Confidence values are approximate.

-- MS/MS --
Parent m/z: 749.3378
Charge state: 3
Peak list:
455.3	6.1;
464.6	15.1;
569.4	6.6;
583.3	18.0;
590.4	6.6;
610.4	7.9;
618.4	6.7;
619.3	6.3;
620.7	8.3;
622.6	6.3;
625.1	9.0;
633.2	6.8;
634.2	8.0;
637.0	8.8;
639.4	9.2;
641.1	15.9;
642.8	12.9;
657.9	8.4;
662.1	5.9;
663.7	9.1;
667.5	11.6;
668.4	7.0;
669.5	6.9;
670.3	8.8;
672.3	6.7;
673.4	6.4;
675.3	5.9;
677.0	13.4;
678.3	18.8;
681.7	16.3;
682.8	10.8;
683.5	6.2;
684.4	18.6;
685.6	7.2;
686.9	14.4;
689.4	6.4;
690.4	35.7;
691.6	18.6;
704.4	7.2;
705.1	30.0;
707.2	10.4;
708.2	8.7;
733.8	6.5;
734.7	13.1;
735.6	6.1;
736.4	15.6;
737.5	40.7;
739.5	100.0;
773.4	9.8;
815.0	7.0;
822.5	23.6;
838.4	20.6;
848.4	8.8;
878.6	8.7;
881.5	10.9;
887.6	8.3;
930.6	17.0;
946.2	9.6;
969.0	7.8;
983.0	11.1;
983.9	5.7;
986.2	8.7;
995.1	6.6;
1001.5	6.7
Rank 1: QEESES(+79.97)PVDRPLTENPPNK
Certainty: probable, 90%
Alternative assignments: none
Modifications: phosphorylation on S6
Cleavages seen: 8 of 18
Protein's organism: Mus musculus
Precursor neutral mass: 2244.992 Da
Residues whose order the peaks leave open: Q1-E2, S4-E5, S6-P7, R10-E14, P16-K19
Peak labels:
455.3 y4+
569.4 y5+ +N
583.3 y10++
641.1 y11++ +D
690.4 y12++ +V
822.5 y14++ +S(+79.97)P
930.6 y16++ +SE
995.1 y17++ +E
672.3 b6-H3PO4+
675.3 b12-H3PO4++
1001.5 b18-H3PO4++

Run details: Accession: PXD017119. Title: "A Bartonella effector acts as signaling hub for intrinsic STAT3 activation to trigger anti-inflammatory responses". The sample comes from Mus musculus. Instrument: LTQ Orbitrap Elite. Fragments were measured at unit resolution, so match them within 0.5 m/z.